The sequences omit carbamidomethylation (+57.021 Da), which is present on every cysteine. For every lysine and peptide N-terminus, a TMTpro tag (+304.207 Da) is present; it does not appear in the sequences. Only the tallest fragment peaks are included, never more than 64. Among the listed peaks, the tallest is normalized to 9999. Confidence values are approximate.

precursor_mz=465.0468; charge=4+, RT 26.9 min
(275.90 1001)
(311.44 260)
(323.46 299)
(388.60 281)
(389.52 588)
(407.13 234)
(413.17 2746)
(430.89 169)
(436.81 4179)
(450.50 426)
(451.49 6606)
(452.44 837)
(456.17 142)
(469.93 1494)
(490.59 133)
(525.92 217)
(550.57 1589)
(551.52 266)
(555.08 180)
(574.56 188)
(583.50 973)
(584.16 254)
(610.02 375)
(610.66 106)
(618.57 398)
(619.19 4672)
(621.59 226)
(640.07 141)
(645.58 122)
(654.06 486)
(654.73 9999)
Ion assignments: [(451.49, "y1"), (550.57, "y2"), (275.90, "y2++"), (621.59, "y3"), (311.44, "y3++"), (583.50, "b5++"), (619.19, "b6++"), (654.73, "b7++"), (610.02, "b6-H2O++"), (452.44, "y1 isotope"), (551.52, "y2 isotope")]
Best match: KLEEGAAVK
Chance of being right: 99%
Next best: nothing close
Molecular formula: C65[13C]21H148N14[15N]6O23
Calculated mass: 1856.1553 Da
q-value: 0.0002
Taxon: Homo sapiens
Residues whose order the peaks leave open: K1-G5

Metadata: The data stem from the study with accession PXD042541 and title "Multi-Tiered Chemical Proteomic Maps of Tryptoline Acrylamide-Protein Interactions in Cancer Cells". The sample was prepared from Homo sapiens. The sample: strain: Ramos; material: cells. Protease used: trypsin. Fragmentation type: CID. Fragment masses are of low resolution, good to about 0.5 m/z.